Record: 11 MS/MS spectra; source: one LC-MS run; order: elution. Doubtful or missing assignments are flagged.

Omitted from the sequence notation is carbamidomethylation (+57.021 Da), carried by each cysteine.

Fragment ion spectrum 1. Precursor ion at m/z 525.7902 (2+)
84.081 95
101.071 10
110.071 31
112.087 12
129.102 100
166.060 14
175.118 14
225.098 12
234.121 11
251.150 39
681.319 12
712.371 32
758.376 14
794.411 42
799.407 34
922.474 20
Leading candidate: KQINQYTR (95%)
Molecular formula: C45H75N15O14 | Neutral mass: 1049.566 Da
Peaks accounted for: y1 +R 175.118 | y5 681.319 | y6 +I 794.411 | y7 +Q 922.474 | b6-NH3 758.376 | Imm-K-NH3 84.081 | Imm-Q 101.071 | Imm-R-NH3 112.087

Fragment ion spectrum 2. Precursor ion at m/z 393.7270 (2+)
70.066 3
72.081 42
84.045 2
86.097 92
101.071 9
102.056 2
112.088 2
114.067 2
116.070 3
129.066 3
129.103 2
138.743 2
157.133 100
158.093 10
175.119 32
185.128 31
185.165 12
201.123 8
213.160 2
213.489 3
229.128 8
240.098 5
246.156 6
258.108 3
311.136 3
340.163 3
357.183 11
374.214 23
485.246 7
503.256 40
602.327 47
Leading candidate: ALVEQAR (90%)
Molecular formula: C33H59N11O11 | Neutral mass: 785.439 Da
Peaks accounted for: y1 +R 175.119 | y2 +A 246.156 | y3 +Q 374.214 | y4 +E 503.256 | y5 +V 602.327 | b2 +AL 185.128 | y1-NH3 158.093 | y2-NH3 229.128 | y4-H2O 485.246 | a2 157.133 | int LV-CO 185.165 | int LV 213.160 | int EQ-H2O 240.098 | int EQ 258.108 | Imm-V 72.081 | Imm-E-H2O 84.045 | Imm-L/I 86.097 | Imm-Q 101.071 | Imm-E 102.056 | Imm-R-NH3 112.088

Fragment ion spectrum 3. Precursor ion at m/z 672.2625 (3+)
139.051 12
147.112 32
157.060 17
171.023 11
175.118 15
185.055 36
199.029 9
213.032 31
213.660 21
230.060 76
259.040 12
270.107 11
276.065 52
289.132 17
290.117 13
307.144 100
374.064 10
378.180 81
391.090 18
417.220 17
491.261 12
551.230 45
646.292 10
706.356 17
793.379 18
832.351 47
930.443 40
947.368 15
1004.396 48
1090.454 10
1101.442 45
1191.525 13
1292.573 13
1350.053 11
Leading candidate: unknown
Neutral mass: 2013.766 Da

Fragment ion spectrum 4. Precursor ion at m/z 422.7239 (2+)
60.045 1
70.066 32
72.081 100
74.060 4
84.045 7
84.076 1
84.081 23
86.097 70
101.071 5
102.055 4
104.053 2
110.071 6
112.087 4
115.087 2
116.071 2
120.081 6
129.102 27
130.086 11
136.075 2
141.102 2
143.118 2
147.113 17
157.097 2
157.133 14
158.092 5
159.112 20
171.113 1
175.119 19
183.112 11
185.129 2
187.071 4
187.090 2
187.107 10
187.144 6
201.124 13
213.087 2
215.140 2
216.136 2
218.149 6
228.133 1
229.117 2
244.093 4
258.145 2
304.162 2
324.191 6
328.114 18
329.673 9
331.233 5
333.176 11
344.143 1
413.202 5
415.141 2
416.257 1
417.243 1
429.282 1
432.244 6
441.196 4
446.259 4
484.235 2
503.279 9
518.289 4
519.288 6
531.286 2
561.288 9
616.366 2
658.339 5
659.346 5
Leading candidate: unidentified
Neutral mass: 843.433 Da

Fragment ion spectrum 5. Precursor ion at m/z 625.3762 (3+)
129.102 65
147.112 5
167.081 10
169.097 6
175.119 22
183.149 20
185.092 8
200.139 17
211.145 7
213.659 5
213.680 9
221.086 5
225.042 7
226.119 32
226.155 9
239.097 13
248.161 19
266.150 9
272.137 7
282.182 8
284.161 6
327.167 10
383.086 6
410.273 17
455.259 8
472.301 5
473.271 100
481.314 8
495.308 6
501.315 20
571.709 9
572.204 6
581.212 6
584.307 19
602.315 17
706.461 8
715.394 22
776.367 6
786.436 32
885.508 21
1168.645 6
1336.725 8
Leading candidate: unassigned
Neutral mass: 1873.107 Da

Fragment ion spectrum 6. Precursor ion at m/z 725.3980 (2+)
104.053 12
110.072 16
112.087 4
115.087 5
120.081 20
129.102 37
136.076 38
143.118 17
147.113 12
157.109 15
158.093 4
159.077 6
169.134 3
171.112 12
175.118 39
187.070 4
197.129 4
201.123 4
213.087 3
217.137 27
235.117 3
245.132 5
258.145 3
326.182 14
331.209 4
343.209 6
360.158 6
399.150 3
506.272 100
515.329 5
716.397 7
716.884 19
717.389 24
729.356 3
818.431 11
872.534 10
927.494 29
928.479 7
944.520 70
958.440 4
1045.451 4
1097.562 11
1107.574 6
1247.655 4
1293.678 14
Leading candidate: not identified
Neutral mass: 1448.781 Da

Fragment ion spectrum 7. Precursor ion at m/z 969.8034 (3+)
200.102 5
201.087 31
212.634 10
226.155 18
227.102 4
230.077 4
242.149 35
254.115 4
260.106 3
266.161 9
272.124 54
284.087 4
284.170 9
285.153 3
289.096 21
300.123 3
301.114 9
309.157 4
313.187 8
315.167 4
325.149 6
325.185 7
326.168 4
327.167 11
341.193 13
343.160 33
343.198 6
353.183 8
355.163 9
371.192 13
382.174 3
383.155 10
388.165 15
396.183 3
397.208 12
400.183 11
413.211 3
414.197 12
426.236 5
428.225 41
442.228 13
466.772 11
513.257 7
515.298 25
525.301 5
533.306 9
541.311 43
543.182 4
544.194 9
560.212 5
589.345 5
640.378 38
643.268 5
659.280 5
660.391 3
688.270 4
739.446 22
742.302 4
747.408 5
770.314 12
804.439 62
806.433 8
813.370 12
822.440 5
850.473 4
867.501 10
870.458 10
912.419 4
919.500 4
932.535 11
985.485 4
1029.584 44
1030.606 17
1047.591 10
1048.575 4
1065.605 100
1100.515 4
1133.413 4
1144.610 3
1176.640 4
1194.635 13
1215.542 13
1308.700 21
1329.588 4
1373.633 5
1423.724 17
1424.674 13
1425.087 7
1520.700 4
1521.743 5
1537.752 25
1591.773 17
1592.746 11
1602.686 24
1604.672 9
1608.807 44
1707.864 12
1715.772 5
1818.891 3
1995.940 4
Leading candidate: VAAEAAQGDVCQVANDNEPTQVVLSGHK (99%)
Molecular formula: C120H195N37O45S | Neutral mass: 2906.388 Da
Peaks accounted for: y2 +HK 284.170 | y3 +G 341.193 | y4 +S 428.225 | y5 +L 541.311 | y6 +V 640.378 | y7 +V 739.446 | y8 +Q 867.501 | y10 +PT 1065.605 | y10^2 533.306 | y11 +E 1194.635 | y12 +N 1308.700 | y13 +D 1423.724 | y14 +N 1537.752 | y15 +A 1608.807 | y16 +V 1707.864 | y18 +CQ 1995.940 | b3 +VAA 242.149 | b4 +E 371.192 | b5 +A 442.228 | b6 +A 513.257 | b9 +QGD 813.370 | y2-H2O 266.161 | y8-NH3 850.473 | y10-H2O 1047.591 | y10-NH3 1048.575 | y11-H2O 1176.640 | y15-NH3 1591.773 | y17-NH3 1818.891 | b4-H2O 353.183 | a4 343.198 | int AQ 200.102 | int AE 201.087 | int EP 227.102 | int ND 230.077 | int AAE-H2O 254.115 | int VC 260.106 | int AAE 272.124 | int VAN 285.153 | int CQ 289.096 | int QGD 301.114 | int PTQ-H2O 309.157 | int PTQ 327.167 | int AAEA 343.160 | int VCQ 388.165 | int EAAQ 400.183 | int QVAN 413.211 | int PTQV 426.236 | int PTQVV 525.301

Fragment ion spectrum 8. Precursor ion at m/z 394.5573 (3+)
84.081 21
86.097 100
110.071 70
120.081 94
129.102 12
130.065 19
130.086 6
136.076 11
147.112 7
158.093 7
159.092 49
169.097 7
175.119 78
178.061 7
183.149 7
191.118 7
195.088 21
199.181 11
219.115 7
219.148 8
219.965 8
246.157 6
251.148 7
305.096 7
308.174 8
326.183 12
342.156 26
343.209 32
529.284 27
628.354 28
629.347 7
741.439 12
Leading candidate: VFGHLVWPAR (95%)
Molecular formula: C58H84N16O11 | Neutral mass: 1180.650 Da
Peaks accounted for: y1 +R 175.119 | y2 +A 246.157 | y3 +P 343.209 | y4 +W 529.284 | y5 +V 628.354 | y6 +L 741.439 | y1-NH3 158.093 | y3-NH3 326.183 | a2 219.148 | int PA 169.097 | int GH 195.088 | int HL 251.148 | int GHL 308.174 | int FGH 342.156 | Imm-L/I 86.097 | Imm-H 110.071 | Imm-F 120.081 | Imm-W 159.092

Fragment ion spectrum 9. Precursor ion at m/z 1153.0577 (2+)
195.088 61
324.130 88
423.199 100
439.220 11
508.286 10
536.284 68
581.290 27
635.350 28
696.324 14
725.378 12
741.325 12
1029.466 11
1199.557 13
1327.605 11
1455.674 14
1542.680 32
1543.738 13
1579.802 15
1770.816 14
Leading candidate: unidentified
Neutral mass: 2304.101 Da

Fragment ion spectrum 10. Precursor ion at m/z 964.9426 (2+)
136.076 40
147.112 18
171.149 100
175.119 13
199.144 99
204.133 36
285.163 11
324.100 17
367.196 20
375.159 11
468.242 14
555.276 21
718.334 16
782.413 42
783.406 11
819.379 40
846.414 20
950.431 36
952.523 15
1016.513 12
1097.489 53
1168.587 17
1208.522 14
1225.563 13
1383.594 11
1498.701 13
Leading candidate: not identified
Neutral mass: 1927.871 Da

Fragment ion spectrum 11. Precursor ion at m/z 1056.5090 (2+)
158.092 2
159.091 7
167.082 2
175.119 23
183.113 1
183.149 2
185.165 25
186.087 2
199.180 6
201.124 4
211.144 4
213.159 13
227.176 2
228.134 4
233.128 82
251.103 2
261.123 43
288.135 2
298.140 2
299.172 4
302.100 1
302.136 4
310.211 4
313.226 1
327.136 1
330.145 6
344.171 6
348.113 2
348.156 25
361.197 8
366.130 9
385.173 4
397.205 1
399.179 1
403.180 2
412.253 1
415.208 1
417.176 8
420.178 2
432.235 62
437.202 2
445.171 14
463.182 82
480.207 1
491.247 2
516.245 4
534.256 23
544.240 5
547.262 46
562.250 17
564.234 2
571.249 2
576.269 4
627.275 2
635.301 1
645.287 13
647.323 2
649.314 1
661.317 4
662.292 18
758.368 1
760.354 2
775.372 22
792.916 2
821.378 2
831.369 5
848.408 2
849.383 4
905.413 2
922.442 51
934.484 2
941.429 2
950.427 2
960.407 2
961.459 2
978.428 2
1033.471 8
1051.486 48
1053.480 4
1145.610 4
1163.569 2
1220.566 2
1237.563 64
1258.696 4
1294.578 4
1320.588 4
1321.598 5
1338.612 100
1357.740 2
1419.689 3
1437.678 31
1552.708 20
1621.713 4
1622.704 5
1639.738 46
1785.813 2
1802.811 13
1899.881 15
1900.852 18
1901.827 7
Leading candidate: unknown
Neutral mass: 2111.003 Da

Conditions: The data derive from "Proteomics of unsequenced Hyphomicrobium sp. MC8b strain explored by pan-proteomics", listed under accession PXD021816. The analysed material came from Hyphomicrobium sp. MC8b. Differential label-free shotgun proteomics of the unsequenced dichloromethane-degrading bacterium Hyphomicrobium sp. MC8b grown with dichloromethane or methanol as sole carbon source (five biological replicates each in the study), searched against a pan-proteome database of 13 Hyphomicrobium genomes. The aim was to identify proteins needed for dichloromethane degradation, notably the DcmA dehalogenase. The sample: strain: MC8b; material: cells; medium: mineral minimal medium; time: exponential phase; genome: PRJEB40967. The proteins underwent trypsin digestion. Spectra were acquired on Q Exactive HF.